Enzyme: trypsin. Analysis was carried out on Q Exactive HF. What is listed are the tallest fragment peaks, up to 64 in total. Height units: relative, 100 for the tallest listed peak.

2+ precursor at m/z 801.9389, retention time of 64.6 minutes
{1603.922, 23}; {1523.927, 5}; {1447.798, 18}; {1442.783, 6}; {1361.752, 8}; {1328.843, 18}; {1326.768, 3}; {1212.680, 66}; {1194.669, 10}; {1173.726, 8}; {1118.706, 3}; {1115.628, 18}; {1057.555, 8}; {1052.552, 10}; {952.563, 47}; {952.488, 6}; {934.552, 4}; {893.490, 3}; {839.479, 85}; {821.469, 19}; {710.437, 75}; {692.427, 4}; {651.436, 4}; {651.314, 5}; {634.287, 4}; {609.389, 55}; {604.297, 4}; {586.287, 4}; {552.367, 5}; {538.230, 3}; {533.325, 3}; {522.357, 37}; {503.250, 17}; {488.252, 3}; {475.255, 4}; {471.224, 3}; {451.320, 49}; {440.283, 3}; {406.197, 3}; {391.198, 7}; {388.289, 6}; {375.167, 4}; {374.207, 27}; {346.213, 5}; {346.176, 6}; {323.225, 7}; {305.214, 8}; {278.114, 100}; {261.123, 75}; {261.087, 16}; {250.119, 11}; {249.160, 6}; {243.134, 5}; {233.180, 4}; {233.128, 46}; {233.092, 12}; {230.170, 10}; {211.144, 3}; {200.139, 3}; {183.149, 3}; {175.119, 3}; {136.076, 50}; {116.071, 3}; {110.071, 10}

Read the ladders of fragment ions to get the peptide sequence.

Precursor: m/z 801.9389; charge: 2+; neutral mass: 1601.863 Da.

y series, C-terminal residue first, counted from water plus a proton (19.018):
y1 451.320: +432.302 = K(+304.21)
y2 522.357: +71.037 = A
y3 609.389: +87.032 = S
y4 710.437: +101.048 = T
y5 839.479: +129.042 = E
y6 952.563: +113.084 = L/I
y7 1115.628: +163.065 = Y
y8 1212.680: +97.052 = P
Going from the last y ion to the whole peptide (MH+): 390.19 = a gap, left open

We read the b series from the N-terminus, starting from a proton (1.007):
b2 278.114: +277.107 = a gap that may be N + Y (this step gives no order)
b3 391.198: +113.084 = L/I
b4 488.252: +97.054 = P
b5 651.314: +163.062 = Y

Together the steps give <gap 277.107>LPYLETSAK[TMTpro], with each open stretch written as its mass. L stands for leucine or isoleucine, which have the same mass.

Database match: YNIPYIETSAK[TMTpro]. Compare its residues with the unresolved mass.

YN accounts for the 277.107 gap (calc. 277.106).
Total: 1601.863 Da calculated, 1601.863 Da from the precursor.

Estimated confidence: 0.99
Marked peaks:
y1+	451.320
y2+	522.357
y3+	609.389
y4+	710.437
y5+	839.479
y6+	952.563
y7+	1115.628
y8+	1212.680
b2+	278.114
b3+	391.198
b4+	488.252
b5+	651.314
y4-H2O+	692.427
y5-H2O+	821.469
y6-H2O+	934.552
y8-H2O+	1194.669
b2-NH3+	261.087
b4-NH3+	471.224
b5-NH3+	634.287
a2+	250.119
int. IP-CO	183.149
int. IP	211.144
int. PY-CO	233.128
int. IE	243.134
int. PY	261.123
int. IPY	374.207
int. YIE	406.197
int. PYIE	503.250
int. PYIET	604.297
immonium Y	136.076
intact tag	305.214